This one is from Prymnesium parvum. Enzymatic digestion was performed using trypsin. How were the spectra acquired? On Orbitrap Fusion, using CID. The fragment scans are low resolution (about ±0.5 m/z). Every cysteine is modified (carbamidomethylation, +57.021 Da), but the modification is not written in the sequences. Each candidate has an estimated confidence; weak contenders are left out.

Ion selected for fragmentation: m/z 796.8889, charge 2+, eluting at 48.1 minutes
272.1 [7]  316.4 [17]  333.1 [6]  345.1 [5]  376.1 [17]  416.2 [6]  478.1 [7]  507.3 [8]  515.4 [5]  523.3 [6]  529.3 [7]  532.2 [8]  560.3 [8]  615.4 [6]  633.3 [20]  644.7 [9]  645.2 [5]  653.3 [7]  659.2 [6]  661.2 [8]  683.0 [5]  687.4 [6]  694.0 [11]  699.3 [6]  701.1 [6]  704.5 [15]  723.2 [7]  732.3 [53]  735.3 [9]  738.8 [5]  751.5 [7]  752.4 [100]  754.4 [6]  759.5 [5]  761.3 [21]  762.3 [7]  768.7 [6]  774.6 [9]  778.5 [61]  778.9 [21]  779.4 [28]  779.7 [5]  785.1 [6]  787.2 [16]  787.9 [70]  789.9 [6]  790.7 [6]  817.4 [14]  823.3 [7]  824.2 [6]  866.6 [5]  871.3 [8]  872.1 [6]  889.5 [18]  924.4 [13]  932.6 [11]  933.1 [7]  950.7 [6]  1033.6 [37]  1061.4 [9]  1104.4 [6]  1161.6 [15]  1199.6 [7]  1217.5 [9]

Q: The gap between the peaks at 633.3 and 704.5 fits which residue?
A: The interval measures 71.2 and matches alanine (A), residue mass 71.0.

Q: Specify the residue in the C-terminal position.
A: The residue is lysine (K).

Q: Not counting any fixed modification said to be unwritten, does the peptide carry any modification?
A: None.

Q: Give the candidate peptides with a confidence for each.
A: STDQGATDLATGVTQK
How sure: 99%

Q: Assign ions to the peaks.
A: y3 = 376.1 | b6 = 560.3 | y6 = 633.3 | b7 = 661.2 | y7-NH3 = 687.4 | y14-H2O 2+ = 694.0 | y7 = 704.5 | parent-H2O 2+ = 787.9 | y8 = 817.4 | b9-H2O = 871.3 | y9 = 932.6 | y10 = 1033.6 | b11 = 1061.4 | y12 = 1161.6 | b13-H2O = 1199.6 | b13 = 1217.5